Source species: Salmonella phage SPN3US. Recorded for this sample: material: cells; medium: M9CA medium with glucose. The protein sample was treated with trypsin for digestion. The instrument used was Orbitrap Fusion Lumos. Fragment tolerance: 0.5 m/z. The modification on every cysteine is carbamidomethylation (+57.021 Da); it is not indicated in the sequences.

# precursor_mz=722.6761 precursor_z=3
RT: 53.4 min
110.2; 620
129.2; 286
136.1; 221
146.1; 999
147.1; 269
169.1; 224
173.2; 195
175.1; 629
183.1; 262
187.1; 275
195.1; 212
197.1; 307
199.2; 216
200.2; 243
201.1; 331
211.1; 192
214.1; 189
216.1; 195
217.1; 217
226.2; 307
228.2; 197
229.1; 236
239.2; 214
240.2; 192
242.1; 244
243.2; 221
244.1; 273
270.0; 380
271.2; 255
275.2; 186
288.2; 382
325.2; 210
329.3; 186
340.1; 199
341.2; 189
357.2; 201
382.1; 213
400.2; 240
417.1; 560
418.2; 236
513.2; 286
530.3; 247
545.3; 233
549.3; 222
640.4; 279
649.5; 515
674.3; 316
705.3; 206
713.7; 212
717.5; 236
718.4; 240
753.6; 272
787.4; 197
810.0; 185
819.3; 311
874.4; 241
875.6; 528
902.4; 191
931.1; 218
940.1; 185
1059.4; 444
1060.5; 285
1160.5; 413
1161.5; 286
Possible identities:
#1 [Delta:H(2)C(2)]-M[Oxidation]NELMAHHTGQSLEQIER: possible, 60%
Observed mass: 2165.006 Da
Ion assignments:
ion	m/z
a1	146.1
y1	175.1
Imm-H	110.2
b3 or y3	417.1
y15 2+ or b15 2+	875.6
y11 2+	649.5
y9	1059.4
y10	1160.5
b2	288.2
b2-H2O	270.0
y5	674.3
y14 2+	819.3
y10 iso1	1161.5
y9 iso1	1060.5
y11-H2O 2+	640.4
y13 2+	753.6
y9 2+ or b4	530.3
y7	874.4
y3-NH3 or b3-NH3	400.2
y4 or b9-H2O 2+	545.3
y6	787.4
y14-H2O 2+	810.0
y16 2+	940.1